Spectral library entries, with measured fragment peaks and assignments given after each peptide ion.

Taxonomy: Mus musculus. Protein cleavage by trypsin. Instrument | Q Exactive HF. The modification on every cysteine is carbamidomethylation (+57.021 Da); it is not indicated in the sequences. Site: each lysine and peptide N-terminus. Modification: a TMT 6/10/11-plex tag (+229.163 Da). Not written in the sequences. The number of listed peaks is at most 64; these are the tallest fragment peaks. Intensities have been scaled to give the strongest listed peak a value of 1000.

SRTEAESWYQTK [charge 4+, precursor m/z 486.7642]
* 101.072	95 <imm. Q>
* 102.056	24 <imm. E>
* 107.050	21
* 110.072	73
* 112.076	45
* 119.050	81
* 132.081	29
* 136.076	1000 <imm. Y>
* 140.071	172
* 158.082	260
* 159.092	487 <imm. W>
* 175.119	48
* 187.087	25
* 210.150	128
* 227.176	49
* 228.160	28
* 230.160	22 <y2-H2O^2>
* 230.171	263 <intact tag>
* 248.108	27
* 248.182	106
* 260.108	23
* 271.679	26
* 294.190	25 <y3-H2O^2>
* 312.074	29
* 337.213	62
* 352.703	20
* 354.238	40
* 355.224	16
* 376.277	227 <y1>
* 383.536	76
* 387.720	28 <b5^2>
* 390.714	22
* 400.935	16
* 430.287	50
* 438.243	48
* 452.241	174 <b6^2>
* 459.313	64 <y2-H2O>
* 465.255	23
* 469.301	20
* 477.324	266 <y2>
* 481.760	145
* 495.263	46
* 495.758	212 <b7^2>
* 504.270	25
* 532.782	21
* 542.351	50
* 559.293	25
* 565.795	24
* 570.345	22
* 574.799	196
* 588.356	109 <y3-NH3>
* 588.797	80 <b8^2>
* 592.304	20
* 605.383	67 <y3>
* 616.316	24
* 617.316	50
* 618.320	71
* 656.329	27
* 659.354	27
* 688.355	22
* 815.472	24
* 903.470	25 <b6>
* 990.501	51 <b7>
* 1149.593	19
Match confidence: 99%

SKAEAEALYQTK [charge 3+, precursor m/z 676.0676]
* 101.072	47 <imm. Q>
* 102.056	54 <imm. E>
* 136.076	491 <imm. Y>
* 175.119	96
* 181.097	35
* 188.161	39
* 230.160	44 <y2-H2O^2>
* 230.171	724 <intact tag>
* 248.181	68
* 289.207	35 <a1>
* 292.131	43 <internal YQ>
* 317.204	34 <b1>
* 323.737	43
* 345.224	57
* 373.252	69 <b3^2>
* 376.277	393 <y1>
* 400.918	104
* 423.776	117
* 437.775	300 <b4^2>
* 447.313	169
* 459.294	51
* 473.295	42 <b5^2>
* 477.325	440 <y2>
* 523.818	277
* 537.815	868 <b6^2>
* 559.338	42
* 560.397	114
* 572.834	46
* 573.333	1000 <b7^2>
* 588.356	162 <y3-NH3>
* 605.382	405 <y3>
* 615.878	48
* 629.876	501 <b8^2>
* 768.448	431 <y4>
* 775.437	43 <b10^2>
* 874.539	42 <b4>
* 881.526	50 <y5>
* 926.518	42
* 935.028	171
* 952.565	54 <y6>
* 1074.617	121 <b6>
* 1145.650	116 <b7>
* 1152.640	54 <y8>
* 1258.732	118 <b8>
Match confidence: 99%